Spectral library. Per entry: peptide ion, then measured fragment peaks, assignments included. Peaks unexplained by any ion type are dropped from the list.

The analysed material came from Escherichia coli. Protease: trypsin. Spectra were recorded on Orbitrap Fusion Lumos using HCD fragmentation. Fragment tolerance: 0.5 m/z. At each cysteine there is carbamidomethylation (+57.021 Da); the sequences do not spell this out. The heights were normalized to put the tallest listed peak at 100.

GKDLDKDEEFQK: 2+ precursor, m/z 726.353
• ion 120.09: 14 = F immonium
• ion 129.14: 100 = y1-H2O
• ion 147.14: 22 = y1
• ion 169.09: 9 = b2-NH3
• ion 186.15: 30 = b2
• ion 257.18: 12 = y2-H2O
• ion 258.10: 24 = y2-NH3
• ion 275.20: 10 = y2
• ion 283.21: 19 = b3-H2O
• ion 301.15: 28 = b3
• ion 414.20: 14 = b4
• ion 422.29: 14 = y3
• ion 529.24: 19 = b5
• ion 551.30: 13 = y4
• ion 633.89: 20 = y10^2
• ion 680.29: 13 = y5
• ion 717.60: 21 = precursor-H2O^2
• ion 795.38: 15 = y6
• ion 923.45: 25 = y7
• ion 924.46: 10 = y7 13C
• ion 1030.42: 16 = b9
• ion 1038.43: 23 = y8
• ion 1039.44: 9 = y8 13C
• ion 1151.49: 13 = y9
• ion 1177.46: 15 = b10
• ion 1266.50: 13 = y10
• ion 1267.54: 9 = y10 13C
Match probability: 99%

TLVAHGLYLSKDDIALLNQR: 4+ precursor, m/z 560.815
• ion 136.10: 69 = Y immonium
• ion 152.11: 17 = y2^2
• ion 157.12: 25 = y1-H2O
• ion 175.15: 41 = y1
• ion 187.20: 100 = a2
• ion 215.19: 34 = b2
• ion 417.25: 58 = y3
• ion 418.23: 17 = y3 13C
• ion 528.56: 27 = b10^2
• ion 530.30: 66 = y4
• ion 531.26: 26 = y4 13C
• ion 643.33: 66 = y5
• ion 644.38: 24 = y5 13C
• ion 650.23: 16 = b12^2
• ion 692.42: 15 = b7
• ion 707.38: 30 = b13^2
• ion 714.50: 55 = y6
Match probability: 99%

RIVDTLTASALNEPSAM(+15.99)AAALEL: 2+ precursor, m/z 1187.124
• ion 270.21: 19 = b2
• ion 341.25: 22 = a3
• ion 369.28: 26 = b3
• ion 456.23: 18 = a4
• ion 484.24: 86 = b4
• ion 485.20: 31 = b4 13C
• ion 585.26: 29 = b5
• ion 670.39: 17 = a6
• ion 698.43: 42 = b6
• ion 699.36: 19 = b6 13C
• ion 771.38: 17 = a7
• ion 799.46: 34 = b7
• ion 842.44: 27 = a8
• ion 870.46: 42 = b8
• ion 871.51: 25 = b8 13C
• ion 929.60: 18 = a9 or b18^2
• ion 957.49: 36 = b9
• ion 958.44: 19 = b9 13C
• ion 1000.53: 25 = a10
• ion 1028.55: 44 = b10
• ion 1029.51: 33 = b10 13C
• ion 1113.59: 29 = a11
• ion 1141.65: 48 = b11
• ion 1142.66: 35 = b11 13C
• ion 1255.66: 48 = b12
• ion 1256.68: 37 = b12 13C
• ion 1384.69: 100 = b13
• ion 1385.69: 84 = b13 13C
Match probability: 99%